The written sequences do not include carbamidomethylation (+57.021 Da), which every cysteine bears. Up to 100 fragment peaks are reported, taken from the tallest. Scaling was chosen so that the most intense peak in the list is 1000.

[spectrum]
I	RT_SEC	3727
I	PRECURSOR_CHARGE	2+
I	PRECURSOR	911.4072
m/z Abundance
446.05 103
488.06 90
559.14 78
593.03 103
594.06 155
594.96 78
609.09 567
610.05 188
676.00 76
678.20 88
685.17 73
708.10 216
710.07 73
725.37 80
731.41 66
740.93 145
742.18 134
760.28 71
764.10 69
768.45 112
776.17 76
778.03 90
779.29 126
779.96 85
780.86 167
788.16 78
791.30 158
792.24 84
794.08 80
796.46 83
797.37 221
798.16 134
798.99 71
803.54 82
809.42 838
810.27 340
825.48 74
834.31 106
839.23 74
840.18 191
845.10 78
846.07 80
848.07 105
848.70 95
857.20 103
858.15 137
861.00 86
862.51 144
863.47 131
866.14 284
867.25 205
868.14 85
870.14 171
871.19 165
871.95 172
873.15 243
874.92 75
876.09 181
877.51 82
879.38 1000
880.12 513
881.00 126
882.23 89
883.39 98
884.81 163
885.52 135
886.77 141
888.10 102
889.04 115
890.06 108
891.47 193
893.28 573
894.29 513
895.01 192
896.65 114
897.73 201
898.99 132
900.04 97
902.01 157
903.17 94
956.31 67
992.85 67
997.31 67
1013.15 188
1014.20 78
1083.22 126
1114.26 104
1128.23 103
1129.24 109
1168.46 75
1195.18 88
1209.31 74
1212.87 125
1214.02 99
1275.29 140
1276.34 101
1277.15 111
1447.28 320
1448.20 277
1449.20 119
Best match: GM(+15.99)GLGDM(+15.99)DFSAVYEAVK (confidence 99%)
Modified residues: oxidation on M2 and oxidation on M7
Molecular formula: C78H120N18O28S2
Backbone bonds with an ion: 10 of 16
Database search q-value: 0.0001
Neutral mass: 1820.800 Da
Labelled peaks:
* 446.05 = y4
* 609.09 = y5
* 708.10 = y6
* 779.29 = y7
* 866.14 = y8
* 1013.15 = y9
* 1128.23 = y10
* 1275.29 = y11
* 1447.28 = y13
* 809.42 = y15^2
* 956.31 = b9
* 1114.26 = b11
* 676.00 = b7-H2O
* 1195.18 = b12-H2O
* 902.01 = precursor-H2O^2
* 610.05 = y5 isotope
* 1014.20 = y9 isotope
* 1276.34 = y11 isotope
* 1448.20 = y13 isotope

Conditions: The protease used was trypsin. Precursor fragmentation: CID. MS2 resolution: low (0.5 m/z tolerance).